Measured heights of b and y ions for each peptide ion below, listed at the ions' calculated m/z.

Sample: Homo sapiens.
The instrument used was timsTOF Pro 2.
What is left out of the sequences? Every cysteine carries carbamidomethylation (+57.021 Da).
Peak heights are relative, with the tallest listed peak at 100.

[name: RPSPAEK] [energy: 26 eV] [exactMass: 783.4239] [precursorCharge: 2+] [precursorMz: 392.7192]
276.155   36 y2+
341.193   15 b3+
444.245   77 y4+
509.283   85 b5+
531.277   37 y5+
628.330   25 y6+
638.326   100 b6+

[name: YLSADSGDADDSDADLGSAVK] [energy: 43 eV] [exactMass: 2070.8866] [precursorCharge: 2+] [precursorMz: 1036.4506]
364.187   41 b3+
435.224   100 b4+
550.251   51 b5+
574.356   24 y6+
760.420   57 y8+

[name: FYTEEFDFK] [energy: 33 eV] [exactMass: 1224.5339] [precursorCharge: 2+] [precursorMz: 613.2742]
294.181   54 y2+
311.139   45 b2+
409.208   53 y3+
412.187   47 b3+
541.229   32 b4+
556.277   45 y4+
685.319   72 y5+
814.362   39 y6+
915.409   100 y7+
1078.473   10 y8+

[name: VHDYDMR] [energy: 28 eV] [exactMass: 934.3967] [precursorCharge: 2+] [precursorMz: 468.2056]
237.135   2 b2+
306.159   44 y2+
352.162   9 b3+
421.186   8 y3+
515.225   5 b4+
584.250   38 y4+
630.252   13 b5+
699.277   100 y5+
836.336   10 y6+

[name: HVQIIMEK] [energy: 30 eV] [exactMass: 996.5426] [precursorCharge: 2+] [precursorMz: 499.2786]
237.135   25 b2+
276.155   47 y2+
365.193   44 b3+
407.196   100 y3+
478.277   94 b4+
520.280   39 y4+
591.361   66 b5+
633.364   19 y5+
722.402   17 b6+
761.423   45 y6+
860.491   29 y7+

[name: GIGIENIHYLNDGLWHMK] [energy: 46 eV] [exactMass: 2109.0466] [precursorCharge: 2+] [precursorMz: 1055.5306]
341.218   92 b4+
415.212   100 y3+
470.261   42 b5+
584.304   84 b6+
601.292   26 y4+
697.388   52 b7+
771.397   66 y6+
834.447   70 b8+
1000.467   20 y8+
1113.551   22 y9+

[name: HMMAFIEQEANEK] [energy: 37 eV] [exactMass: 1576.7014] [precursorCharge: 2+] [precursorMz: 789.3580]
269.107   100 b2+
276.155   37 y2+
390.198   15 y3+
400.147   52 b3+
461.235   17 y4+
590.278   42 y5+
618.253   15 b5+
718.337   55 y6+
731.337   34 b6+
847.379   17 y7+
860.379   82 b7+
960.463   17 y8+
1107.532   17 y9+
1117.480   37 b9+
1188.518   18 b10+

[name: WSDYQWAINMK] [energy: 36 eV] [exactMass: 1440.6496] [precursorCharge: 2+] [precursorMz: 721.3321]
274.119   40 b2+
278.153   7 y2+
389.146   35 b3+
392.196   49 y3+
505.280   15 y4+
552.209   13 b4+
576.317   100 y5+
680.267   24 b5+
762.397   28 y6+
890.455   28 y7+
1053.519   24 y8+
1168.546   18 y9+
1255.578   13 y10+
1295.551   6 b10+

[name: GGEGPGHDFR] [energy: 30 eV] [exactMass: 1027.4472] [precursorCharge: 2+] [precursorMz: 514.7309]
301.114   72 b4+
322.187   53 y2+
437.214   68 y3+
455.188   51 b6+
574.273   100 y4+
592.247   44 b7+
631.295   86 y5+
728.347   68 y6+
785.369   32 y7+

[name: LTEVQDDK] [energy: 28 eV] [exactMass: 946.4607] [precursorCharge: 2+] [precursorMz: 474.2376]
262.140   47 y2+
377.167   60 y3+
443.250   26 b4+
505.225   49 y4+
604.294   100 y5+
733.336   47 y6+
834.384   81 y7+

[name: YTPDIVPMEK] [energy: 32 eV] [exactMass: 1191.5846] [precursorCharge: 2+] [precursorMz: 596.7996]
276.155   23 y2+
407.196   31 y3+
477.198   22 b4+
504.249   100 y4+
590.282   13 b5+
603.317   46 y5+
716.401   8 y6+
831.428   32 y7+
928.481   42 y8+

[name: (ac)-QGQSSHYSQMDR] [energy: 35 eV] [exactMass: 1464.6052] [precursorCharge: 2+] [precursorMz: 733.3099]
530.221   73 b5+
636.277   11 y5+
667.279   100 b6+
799.340   60 y6+
830.343   59 b7+
936.399   90 y7+